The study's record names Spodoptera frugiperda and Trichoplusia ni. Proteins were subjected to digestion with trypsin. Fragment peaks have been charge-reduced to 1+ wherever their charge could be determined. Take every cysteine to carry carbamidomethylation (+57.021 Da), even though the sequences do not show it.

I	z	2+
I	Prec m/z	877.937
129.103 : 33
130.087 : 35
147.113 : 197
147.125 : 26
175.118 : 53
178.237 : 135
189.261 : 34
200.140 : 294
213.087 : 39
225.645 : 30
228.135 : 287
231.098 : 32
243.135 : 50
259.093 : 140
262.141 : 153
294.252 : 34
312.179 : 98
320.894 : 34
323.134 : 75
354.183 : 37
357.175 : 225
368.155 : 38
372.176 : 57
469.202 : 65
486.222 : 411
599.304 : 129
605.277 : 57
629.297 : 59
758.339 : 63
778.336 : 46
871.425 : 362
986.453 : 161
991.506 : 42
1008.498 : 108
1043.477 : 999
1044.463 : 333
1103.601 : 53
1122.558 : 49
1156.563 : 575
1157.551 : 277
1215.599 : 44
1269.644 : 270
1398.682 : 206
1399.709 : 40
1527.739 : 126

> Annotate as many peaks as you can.
  175.118 y1
  200.140 a2
  213.087 internal TE-H2O
  228.135 b2
  231.098 internal TE
  243.135 internal LE
  259.093 internal EE
  312.179 y2
  357.175 b3
  368.155 internal TEH
  372.176 internal LEE
  469.202 b4-NH3
  486.222 b4
  599.304 b5
  629.297 y5
  758.339 y6
  871.425 y7
  986.453 y8
  1043.477 y9
  1156.563 y10
  1269.644 y11
  1398.682 y12
  1527.739 y13

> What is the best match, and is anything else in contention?
NLEEILGDIESTEHR
Confidence in the match: highly likely, 90%